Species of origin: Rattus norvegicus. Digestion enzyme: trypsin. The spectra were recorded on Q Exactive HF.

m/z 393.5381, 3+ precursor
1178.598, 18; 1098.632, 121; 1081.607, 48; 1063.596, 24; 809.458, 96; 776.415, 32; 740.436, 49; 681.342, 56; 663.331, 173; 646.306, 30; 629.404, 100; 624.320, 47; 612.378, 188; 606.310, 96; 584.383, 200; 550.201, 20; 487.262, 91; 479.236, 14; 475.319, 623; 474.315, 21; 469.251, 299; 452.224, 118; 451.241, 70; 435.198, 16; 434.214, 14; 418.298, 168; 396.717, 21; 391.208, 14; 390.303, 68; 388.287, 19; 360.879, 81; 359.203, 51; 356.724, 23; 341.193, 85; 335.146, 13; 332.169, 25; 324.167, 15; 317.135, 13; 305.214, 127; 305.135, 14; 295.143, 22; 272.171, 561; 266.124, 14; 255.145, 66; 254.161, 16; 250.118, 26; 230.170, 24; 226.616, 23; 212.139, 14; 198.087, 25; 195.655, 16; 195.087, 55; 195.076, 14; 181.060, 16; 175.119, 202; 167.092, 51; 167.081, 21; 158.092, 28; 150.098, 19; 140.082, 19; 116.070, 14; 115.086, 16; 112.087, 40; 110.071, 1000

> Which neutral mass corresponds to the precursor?
Applying (m/z − 1.00728) × 3 yields 1177.592 Da.

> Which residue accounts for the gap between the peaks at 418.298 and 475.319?
The distance between the peaks is 57.021, which fits the residue mass of glycine (G), 57.021.

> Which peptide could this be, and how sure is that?
[TMTpro]-LGHQS[Phospho]PR (99%)

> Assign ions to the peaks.
imm H at 110.071 | imm R-NH3 at 112.087 | y1-NH3 at 158.092 | internal GH-CO at 167.092 | y1 at 175.119 | internal GH at 195.087 | y2-H2O at 254.161 | y2-NH3 at 255.145 | internal HQ at 266.124 | y2 at 272.171 | whole tag at 305.214 | y6-H3PO4^2 at 332.169 | y3-H3PO4 at 341.193 | prec-H3PO4^3 at 360.879 | a1 at 390.303 | b1 at 418.298 | y4-H3PO4 at 469.251 | b2 at 475.319 | y4-NH3 at 550.201 | a3 at 584.383 | y5-H3PO4 at 606.310 | b3 at 612.378 | y6-H3PO4 at 663.331 | b4 at 740.436 | b5-H3PO4 at 809.458 | prec at 1178.598

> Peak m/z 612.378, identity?
m/z: 612.378 | Ion: b3 | Description: the first 3 residues (LGH), charge 1+